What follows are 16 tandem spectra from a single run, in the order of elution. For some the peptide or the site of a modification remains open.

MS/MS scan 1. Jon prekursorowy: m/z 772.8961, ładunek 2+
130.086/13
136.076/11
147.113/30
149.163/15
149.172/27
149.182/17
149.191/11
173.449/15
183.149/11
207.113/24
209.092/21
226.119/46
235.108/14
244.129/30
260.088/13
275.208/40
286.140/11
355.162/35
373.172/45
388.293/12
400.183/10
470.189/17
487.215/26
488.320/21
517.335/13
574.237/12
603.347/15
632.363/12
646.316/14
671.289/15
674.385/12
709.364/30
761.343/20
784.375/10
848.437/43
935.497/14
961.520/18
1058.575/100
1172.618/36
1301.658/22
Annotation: 130.09 y(1)-NH3, 147.11 y(1), 226.12 b(2)-H2O, 244.13 b(2), 275.21 y(2), 355.16 b(3)-H2O, 373.17 b(3), 388.29 y(3), 470.19 b(4)-NH3, 487.22 b(4), 517.34 y(4), 632.36 y(5), 671.29 internal PISEDE, 848.44 y(7), 961.52 y(8), 1058.58 y(9), 1172.62 y(10), 1301.66 y(11)
Match: DKENPISEDELKK (confident, 99%)

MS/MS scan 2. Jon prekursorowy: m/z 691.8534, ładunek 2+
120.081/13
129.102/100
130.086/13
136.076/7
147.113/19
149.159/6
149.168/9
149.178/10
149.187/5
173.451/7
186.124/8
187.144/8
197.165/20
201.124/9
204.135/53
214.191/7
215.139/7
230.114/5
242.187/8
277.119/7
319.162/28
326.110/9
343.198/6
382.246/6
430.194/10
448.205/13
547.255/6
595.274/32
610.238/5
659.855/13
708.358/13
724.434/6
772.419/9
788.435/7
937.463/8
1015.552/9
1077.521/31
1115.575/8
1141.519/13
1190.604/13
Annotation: 120.08 imm. F, 129.10 y(1)-H2O, 130.09 y(1)-NH3, 147.11 y(1), 186.12 y(2)-H2O, 204.14 y(2), 214.19 a(2), 230.11 internal TQ, 242.19 b(2), 277.12 internal FE, 319.16 y(3), 343.20 internal TQI, 382.25 b(4)-CH4SO, 430.19 y(4)-H2O, 448.21 y(4), 595.27 y(5), 659.86 p-CH4SO++, 708.36 y(6), 724.43 b(7)-CH4SO, 788.44 b(7), 937.46 y(8), 1077.52 y(10)-CH4SO, 1115.58 b(10)-CH4SO, 1141.52 y(10), 1190.60 y(11)-CH4SO
Match: KIGM(ox)TQIFEDGK (confident, 99%)

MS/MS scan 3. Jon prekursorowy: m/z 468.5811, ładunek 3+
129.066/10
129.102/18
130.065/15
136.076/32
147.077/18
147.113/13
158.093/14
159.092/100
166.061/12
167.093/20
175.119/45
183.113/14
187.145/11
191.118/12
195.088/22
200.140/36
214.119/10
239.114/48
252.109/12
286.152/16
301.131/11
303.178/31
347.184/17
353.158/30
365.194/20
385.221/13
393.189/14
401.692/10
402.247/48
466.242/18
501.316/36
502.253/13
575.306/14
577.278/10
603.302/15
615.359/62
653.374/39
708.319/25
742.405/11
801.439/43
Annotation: 129.07 internal GA, 158.09 y(1)-NH3, 159.09 imm. W, 175.12 y(1), 214.12 internal NV, 239.11 b(2), 252.11 internal HN, 286.15 y(3)-NH3, 301.13 internal WN, 303.18 y(3), 353.16 b(3), 365.19 internal HNL, 385.22 y(4)-NH3, 402.25 y(4), 466.24 b(4), 501.32 y(5), 502.25 internal HNLH, 575.31 a(5), 603.30 b(5), 615.36 y(6), 801.44 y(7)
Match: THNLHWNVVGAR (confident, 99%)

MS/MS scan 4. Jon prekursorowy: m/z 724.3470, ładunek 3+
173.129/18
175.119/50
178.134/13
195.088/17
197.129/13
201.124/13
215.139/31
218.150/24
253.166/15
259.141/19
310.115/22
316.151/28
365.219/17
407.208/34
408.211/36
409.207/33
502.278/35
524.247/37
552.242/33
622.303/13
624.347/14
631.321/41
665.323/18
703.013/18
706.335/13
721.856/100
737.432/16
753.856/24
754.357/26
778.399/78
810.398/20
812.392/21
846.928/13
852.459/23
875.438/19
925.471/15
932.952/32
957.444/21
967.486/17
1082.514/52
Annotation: 175.12 y(1), 215.14 a(2), 502.28 y(4)-CH4SO, 524.25 a(5), 552.24 b(5), 631.32 y(5)-CH4SO, 665.32 b(6), 703.01 p-CH4SO+++, 721.86 y(12)-CH4SO++, 753.86 y(12)++, 754.36 y(12)++ 13C, 778.40 y(13)-CH4SO++, 810.40 y(13)++, 957.44 y(8)-CH4SO
Match: LEDGHITVERPNDEPFM(ox)R (possible, 60%)

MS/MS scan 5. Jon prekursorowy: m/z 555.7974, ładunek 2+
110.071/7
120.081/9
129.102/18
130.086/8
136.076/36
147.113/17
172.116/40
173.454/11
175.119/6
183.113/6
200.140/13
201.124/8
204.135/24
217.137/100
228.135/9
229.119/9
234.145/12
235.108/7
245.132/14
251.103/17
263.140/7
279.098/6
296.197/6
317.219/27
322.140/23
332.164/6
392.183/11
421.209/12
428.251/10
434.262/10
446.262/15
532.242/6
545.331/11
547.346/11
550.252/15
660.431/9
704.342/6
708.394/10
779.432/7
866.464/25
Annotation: 129.10 y(1)-H2O, 130.09 y(1)-NH3, 136.08 imm. Y, 147.11 y(1), 183.11 internal LS-H2O, 201.12 internal LS, 204.14 y(2), 217.14 a(2), 229.12 internal VE, 235.11 internal AY, 245.13 b(2), 263.14 internal YV, 317.22 y(3), 322.14 internal SAY, 332.16 b(3), 392.18 internal YVE, 421.21 internal SAYV, 428.25 y(4)-H2O, 446.26 y(4), 545.33 y(5), 708.39 y(6), 779.43 y(7), 866.46 y(8)
Match: MLSAYVEIGK (possible, 50%) / MLSAYVELGK (possible, 50%)
The sequence fits with Ile and with Leu.

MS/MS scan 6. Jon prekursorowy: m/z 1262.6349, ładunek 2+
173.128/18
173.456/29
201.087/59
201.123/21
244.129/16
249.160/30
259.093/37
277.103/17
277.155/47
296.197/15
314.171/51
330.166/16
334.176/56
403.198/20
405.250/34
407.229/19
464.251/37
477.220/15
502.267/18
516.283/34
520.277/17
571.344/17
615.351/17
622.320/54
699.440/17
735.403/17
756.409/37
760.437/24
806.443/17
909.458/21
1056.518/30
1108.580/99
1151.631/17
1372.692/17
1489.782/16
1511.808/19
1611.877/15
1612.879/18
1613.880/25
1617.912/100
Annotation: 201.09 b(2), 314.17 b(3), 407.23 y(3), 464.25 y(4), 622.32 y(6), 735.40 y(7), 806.44 y(8), 1056.52 y(19)++
Match: EAIVPDENKDHLEDIAIGTGPYK (probable, 90%)

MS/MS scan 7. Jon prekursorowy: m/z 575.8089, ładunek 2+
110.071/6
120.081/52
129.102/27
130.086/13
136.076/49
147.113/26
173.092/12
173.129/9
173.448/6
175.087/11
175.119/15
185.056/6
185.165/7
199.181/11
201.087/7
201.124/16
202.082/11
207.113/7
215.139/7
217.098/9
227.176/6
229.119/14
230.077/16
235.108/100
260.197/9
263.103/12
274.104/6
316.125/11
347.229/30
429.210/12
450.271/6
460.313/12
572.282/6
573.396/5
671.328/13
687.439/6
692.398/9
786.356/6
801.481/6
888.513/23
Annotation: 120.08 imm. F, 129.10 y(1)-H2O, 130.09 y(1)-NH3, 147.11 y(1), 173.13 internal IS-CO, 199.18 internal LI-CO, 201.12 internal IS, 202.08 internal SN, 227.18 internal LI, 235.11 a(2), 260.20 y(2), 263.10 b(2), 316.13 internal SNN, 347.23 y(3), 429.21 internal SNNL, 460.31 y(4), 573.40 y(5), 687.44 y(6), 801.48 y(7), 888.51 y(8)
Match: DFSNNLISLK (confident, 99%)

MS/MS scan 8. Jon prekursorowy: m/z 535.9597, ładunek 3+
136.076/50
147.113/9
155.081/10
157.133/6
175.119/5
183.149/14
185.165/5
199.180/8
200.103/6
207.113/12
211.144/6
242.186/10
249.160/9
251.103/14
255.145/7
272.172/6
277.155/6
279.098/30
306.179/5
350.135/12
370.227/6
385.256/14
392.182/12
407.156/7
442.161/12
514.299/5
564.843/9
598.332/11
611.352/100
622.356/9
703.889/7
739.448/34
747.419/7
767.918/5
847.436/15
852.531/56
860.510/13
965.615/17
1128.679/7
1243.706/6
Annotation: 136.08 imm. Y, 175.12 y(1), 183.15 internal LP-CO, 200.10 b(3), 211.14 internal LP, 242.19 internal LK, 249.16 internal YI-CO, 251.10 internal YD-CO, 255.15 y(2)-NH3, 272.17 y(2), 277.16 internal YI, 279.10 internal YD, 306.18 y(5)++, 350.14 internal AYD, 370.23 y(6)++, 385.26 y(3), 392.18 internal DYI, 407.16 internal GAYD, 442.16 internal YDY, 514.30 y(4), 564.84 y(9)++, 611.35 y(5), 622.36 y(10)++, 703.89 y(11)++, 739.45 y(6), 767.92 y(13)++, 852.53 y(7), 965.62 y(8), 1128.68 y(9), 1243.71 y(10)
Match: AGAYDYILKPELPR (confident, 99%)

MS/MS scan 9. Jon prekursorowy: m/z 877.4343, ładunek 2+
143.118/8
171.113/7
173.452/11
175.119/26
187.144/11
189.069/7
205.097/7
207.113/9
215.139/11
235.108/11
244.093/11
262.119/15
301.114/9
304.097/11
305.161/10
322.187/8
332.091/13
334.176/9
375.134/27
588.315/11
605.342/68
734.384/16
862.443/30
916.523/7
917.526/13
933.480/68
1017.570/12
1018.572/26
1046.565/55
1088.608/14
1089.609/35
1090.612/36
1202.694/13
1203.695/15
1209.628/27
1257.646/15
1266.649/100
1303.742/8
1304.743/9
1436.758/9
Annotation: 143.12 internal GI-CO, 171.11 internal GI, 175.12 y(1), 189.07 internal MG, 304.10 internal DMG, 305.16 y(2)-NH3, 322.19 y(2), 334.18 internal IGY, 375.13 b(4), 588.32 y(5)-NH3, 605.34 y(5), 734.38 y(6), 862.44 y(7), 933.48 y(8), 1046.57 y(9), 1209.63 y(10), 1266.65 y(11), 1436.76 y(13)
Match: ADMGIGYLAQEPSVFR (confident, 99%)

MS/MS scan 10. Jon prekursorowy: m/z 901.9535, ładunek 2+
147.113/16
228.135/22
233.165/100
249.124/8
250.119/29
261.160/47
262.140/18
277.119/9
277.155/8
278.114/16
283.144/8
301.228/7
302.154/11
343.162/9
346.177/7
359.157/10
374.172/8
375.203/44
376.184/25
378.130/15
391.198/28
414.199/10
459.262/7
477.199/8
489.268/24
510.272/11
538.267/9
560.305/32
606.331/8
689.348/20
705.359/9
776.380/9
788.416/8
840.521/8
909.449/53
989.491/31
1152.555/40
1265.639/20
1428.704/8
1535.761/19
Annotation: 147.11 y(1), 228.14 internal LN, 233.17 a(2), 250.12 internal NY-CO, 261.16 b(2), 262.14 y(2), 277.16 internal YL, 278.11 internal NY, 343.16 internal NVE, 359.16 y(3)-NH3, 375.20 b(3), 376.18 y(3), 391.20 internal LNY, 414.20 internal NVEA, 489.27 y(4), 510.27 a(4), 538.27 b(4), 560.31 y(5), 689.35 y(6), 788.42 y(7), 989.49 y(9), 1152.56 y(10), 1265.64 y(11), 1428.70 y(12)
Match: FLNYLYSNVEALNDK (confident, 99%)

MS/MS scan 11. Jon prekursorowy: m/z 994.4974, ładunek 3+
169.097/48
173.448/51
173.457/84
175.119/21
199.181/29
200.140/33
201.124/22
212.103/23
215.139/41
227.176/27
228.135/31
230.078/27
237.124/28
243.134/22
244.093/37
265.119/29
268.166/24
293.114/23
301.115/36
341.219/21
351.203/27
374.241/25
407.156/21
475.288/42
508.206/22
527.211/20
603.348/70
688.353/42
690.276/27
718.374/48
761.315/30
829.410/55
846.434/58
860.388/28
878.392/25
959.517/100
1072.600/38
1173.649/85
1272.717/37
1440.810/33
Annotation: 169.10 internal PA, 199.18 internal LL-CO, 200.14 internal NL-CO, 201.12 internal VT, 212.10 internal NP, 215.14 internal TL, 227.18 internal LL, 228.14 internal NL, 237.12 internal TY-CO, 244.09 internal EN, 265.12 internal TY, 268.17 internal PAV, 293.11 internal EY, 301.12 internal QDG, 374.24 y(3), 407.16 internal YEN, 475.29 y(4), 508.21 internal TYEN, 527.21 b(6)-H2O, 603.35 y(6), 690.28 b(7)-H2O, 718.37 y(7), 761.32 b(8)-H2O, 829.41 y(8)-NH3, 846.43 y(8), 878.39 b(9), 959.52 y(9), 1072.60 y(10), 1173.65 y(11), 1272.72 y(12), 1440.81 y(14)
Match: ATADGEYAVGVTYENPAVTLLQDGATNLK (probable, 90%)

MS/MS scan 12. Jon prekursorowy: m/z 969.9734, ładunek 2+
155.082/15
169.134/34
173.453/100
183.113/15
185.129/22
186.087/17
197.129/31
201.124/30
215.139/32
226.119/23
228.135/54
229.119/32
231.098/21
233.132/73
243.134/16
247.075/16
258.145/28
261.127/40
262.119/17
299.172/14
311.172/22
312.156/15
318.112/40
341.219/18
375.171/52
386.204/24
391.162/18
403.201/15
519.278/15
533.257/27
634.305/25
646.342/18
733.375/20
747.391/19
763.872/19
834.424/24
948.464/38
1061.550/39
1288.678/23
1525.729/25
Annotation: 197.13 b(2)-CH4SO, 233.13 a(2), 258.15 y(2)-NH3, 261.13 b(2), 311.17 b(3)-CH4SO, 341.22 internal NIL, 375.17 b(3), 386.20 y(3)-H2O, 391.16 internal NFE, 533.26 y(4), 646.34 y(5), 747.39 y(6), 834.42 y(7), 948.46 y(8), 1061.55 y(9), 1288.68 y(11)
Match: M(ox)INFENILNSTLEEQK (probable, 90%)

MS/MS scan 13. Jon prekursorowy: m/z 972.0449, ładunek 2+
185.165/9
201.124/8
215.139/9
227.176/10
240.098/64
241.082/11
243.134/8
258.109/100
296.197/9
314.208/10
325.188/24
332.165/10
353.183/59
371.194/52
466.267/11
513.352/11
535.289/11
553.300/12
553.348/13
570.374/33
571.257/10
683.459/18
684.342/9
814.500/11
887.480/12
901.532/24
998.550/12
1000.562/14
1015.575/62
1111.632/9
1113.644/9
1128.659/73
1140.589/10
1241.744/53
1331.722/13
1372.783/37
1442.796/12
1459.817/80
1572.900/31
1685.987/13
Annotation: 201.12 internal LS, 227.18 internal LL, 240.10 b(2)-H2O, 241.08 b(2)-NH3, 258.11 b(2), 296.20 internal LLS-H2O, 314.21 internal LLS, 332.17 internal LSM, 353.18 b(3)-H2O, 371.19 b(3), 466.27 b(4)-H2O, 513.35 y(4), 553.30 b(5)-H2O, 553.35 y(5)-NH3, 570.37 y(5), 683.46 y(6), 684.34 b(6)-H2O, 814.50 y(7), 901.53 y(8), 998.55 y(9)-NH3, 1015.58 y(9), 1111.63 y(10)-NH3, 1128.66 y(10), 1241.74 y(11), 1372.78 y(12), 1442.80 y(13)-NH3, 1459.82 y(13), 1572.90 y(14), 1685.99 y(15)
Match: EQLLSMLLNSMLGPIRK (confident, 99%)

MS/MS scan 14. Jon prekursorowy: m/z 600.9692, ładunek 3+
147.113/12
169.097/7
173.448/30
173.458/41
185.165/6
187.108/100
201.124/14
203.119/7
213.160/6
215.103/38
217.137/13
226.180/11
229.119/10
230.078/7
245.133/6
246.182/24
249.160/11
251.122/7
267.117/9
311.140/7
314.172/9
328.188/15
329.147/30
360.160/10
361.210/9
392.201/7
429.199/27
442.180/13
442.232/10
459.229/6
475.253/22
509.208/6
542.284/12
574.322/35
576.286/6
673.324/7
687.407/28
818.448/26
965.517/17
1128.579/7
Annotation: 147.11 y(1), 185.17 internal LV-CO, 187.11 a(2), 201.12 internal DI-CO, 213.16 internal LV, 215.10 b(2), 217.14 internal IM-CO, 229.12 internal DI, 230.08 internal ND, 245.13 internal IM, 246.18 y(2), 311.14 internal YF, 314.17 b(3), 328.19 internal VDI, 329.15 internal VND, 360.16 internal DIM, 361.21 y(3), 392.20 internal FML, 429.20 b(4), 442.18 internal MYF, 442.23 internal LVND, 459.23 internal VDIM, 475.25 y(4), 542.28 b(5), 574.32 y(5), 673.32 b(6), 687.41 y(6), 818.45 y(7), 965.52 y(8), 1128.58 y(9)
Match: DVVDIMYFMLVNDVK (confident, 99%)

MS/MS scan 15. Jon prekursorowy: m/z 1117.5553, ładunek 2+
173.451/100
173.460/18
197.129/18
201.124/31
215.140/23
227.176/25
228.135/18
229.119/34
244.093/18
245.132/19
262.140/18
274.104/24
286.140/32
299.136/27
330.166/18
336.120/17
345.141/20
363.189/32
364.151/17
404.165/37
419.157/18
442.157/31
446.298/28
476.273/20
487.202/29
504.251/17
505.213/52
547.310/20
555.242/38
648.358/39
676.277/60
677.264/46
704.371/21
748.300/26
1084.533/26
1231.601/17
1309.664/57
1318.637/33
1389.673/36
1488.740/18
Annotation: 201.12 a(2), 229.12 b(2), 286.14 b(3), 446.30 y(4), 1309.66 y(12)
Match: IDGYTDFIGTEAYNLDLSVK (possible, 60%)

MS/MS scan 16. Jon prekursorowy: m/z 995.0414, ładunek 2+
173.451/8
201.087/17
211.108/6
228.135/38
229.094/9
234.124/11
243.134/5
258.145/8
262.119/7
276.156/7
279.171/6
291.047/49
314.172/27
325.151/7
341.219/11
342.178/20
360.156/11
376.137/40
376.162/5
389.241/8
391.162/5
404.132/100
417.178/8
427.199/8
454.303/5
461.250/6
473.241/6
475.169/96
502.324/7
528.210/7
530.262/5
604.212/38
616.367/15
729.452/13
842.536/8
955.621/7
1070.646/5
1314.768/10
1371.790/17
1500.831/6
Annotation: 211.11 b(2)-NH3, 228.14 b(2), 258.15 y(2)-H2O, 276.16 y(2), 325.15 b(3)-NH3, 341.22 internal LLN, 342.18 b(3), 360.16 internal PFD, 376.16 internal NNF, 389.24 y(3), 391.16 internal NFE, 417.18 internal GPFD, 454.30 internal LLLN, 473.24 internal PFDL, 502.32 y(4), 616.37 y(5), 729.45 y(6), 842.54 y(7), 955.62 y(8), 1070.65 y(9), 1314.77 y(11), 1371.79 y(12), 1500.83 y(13)
Match: LNNFEGPFDLLLNLIEK (confident, 99%)

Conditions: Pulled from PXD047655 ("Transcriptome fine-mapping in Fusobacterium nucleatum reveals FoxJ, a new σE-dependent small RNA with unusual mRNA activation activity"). The sample was prepared from Fusobacterium nucleatum subsp. nucleatum ATCC 23726. Experimental condition: strain: ATCC 23726; material: cells; genome: NZ_CP028109.1. Digestion: trypsin. Fragmentation by HCD; spectra measured on Orbitrap Fusion.